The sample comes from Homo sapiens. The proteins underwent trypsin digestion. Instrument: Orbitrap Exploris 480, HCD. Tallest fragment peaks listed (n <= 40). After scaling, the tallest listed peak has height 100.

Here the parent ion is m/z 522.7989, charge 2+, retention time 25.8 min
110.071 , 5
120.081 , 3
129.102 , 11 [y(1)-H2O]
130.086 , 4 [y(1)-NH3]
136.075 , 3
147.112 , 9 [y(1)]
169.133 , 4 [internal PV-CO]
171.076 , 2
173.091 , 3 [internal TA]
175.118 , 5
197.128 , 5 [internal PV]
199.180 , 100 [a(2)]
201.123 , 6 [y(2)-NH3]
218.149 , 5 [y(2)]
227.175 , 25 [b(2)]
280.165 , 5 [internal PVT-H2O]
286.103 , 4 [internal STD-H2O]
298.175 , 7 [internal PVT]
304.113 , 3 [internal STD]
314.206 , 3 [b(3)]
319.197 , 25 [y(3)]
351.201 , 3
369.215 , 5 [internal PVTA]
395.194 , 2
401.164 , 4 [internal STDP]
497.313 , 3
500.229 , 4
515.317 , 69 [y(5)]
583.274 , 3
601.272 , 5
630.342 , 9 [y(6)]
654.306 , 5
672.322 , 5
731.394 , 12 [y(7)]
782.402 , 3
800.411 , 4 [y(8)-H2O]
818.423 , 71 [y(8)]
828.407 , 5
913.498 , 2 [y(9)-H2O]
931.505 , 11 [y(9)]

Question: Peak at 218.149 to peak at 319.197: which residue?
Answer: Difference 101.048, in line with threonine (T) (residue mass 101.048).

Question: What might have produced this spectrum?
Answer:
- LLSTDPVTAK	almost certain